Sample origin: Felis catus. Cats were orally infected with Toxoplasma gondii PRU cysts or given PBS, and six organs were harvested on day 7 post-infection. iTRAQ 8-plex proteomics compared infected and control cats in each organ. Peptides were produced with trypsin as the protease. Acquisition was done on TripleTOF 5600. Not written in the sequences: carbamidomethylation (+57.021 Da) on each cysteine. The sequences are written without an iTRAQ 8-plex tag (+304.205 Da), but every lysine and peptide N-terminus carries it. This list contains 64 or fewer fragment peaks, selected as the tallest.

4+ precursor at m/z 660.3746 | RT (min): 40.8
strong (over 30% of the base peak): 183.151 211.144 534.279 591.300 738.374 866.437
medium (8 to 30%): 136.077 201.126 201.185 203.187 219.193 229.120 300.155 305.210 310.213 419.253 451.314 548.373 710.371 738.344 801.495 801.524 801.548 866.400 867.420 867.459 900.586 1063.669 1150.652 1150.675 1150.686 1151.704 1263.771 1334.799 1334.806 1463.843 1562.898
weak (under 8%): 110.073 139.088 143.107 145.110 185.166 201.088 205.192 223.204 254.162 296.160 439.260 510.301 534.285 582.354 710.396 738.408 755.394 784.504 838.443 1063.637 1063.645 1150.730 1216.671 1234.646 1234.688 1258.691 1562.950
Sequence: NDGFQPLVEALSYVPRPK - 99%
Modifications: only the fixed ones | Calculated mass: 2637.4740 Da | Cleavages seen: 15 of 17 | Source protein: Carbonic anhydrase (CA4, A0ABI7XS31) | Protein positions: 177-194 | Residues whose order the peaks leave open: P6-L7, P15-R16
Assignments:
136.077: imm Y
201.088: internal-EA
211.144: internal-PL
254.162: internal-PR
300.155: internal-VEA
305.210: whole tag
310.213: internal-PLV
419.253: b1
451.314: y1
534.285: b2
548.373: y2
591.300: b3
710.371: a4
738.374: b4
784.504: y4-NH3
801.524: y4
866.437: b5
900.586: y5
1063.645: y6
1150.686: y7
1263.771: y8
1334.806: y9
1463.843: y10
1562.898: y11